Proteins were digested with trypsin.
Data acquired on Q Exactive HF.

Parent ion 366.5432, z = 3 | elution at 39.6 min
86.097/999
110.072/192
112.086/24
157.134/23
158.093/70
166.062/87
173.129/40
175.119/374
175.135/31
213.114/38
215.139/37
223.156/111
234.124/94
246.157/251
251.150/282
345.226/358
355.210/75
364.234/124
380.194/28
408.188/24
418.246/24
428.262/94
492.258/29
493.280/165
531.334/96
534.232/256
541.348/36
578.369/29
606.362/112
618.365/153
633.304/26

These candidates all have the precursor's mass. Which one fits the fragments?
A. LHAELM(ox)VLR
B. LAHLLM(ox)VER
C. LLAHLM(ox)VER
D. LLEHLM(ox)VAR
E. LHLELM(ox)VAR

Pick E, LHLELM(ox)VAR. Matches among the b and y ions: 2 for A, 1 for B, 1 for C, 6 for D and 8 for E.

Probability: 99%
Peak annotations:
- imm(L/I), 86.097
- imm(H), 110.072
- imm(R-17), 112.086
- y1-17, 158.093
- y1, 175.119
- a2, 223.156
- y2, 246.157
- b2, 251.150
- y3, 345.226
- b3, 364.234
- internal HLE, 380.194
- y4-64, 428.262
- y4, 492.258
- b4, 493.280
- y5-64, 541.348
- a5, 578.369
- b5, 606.362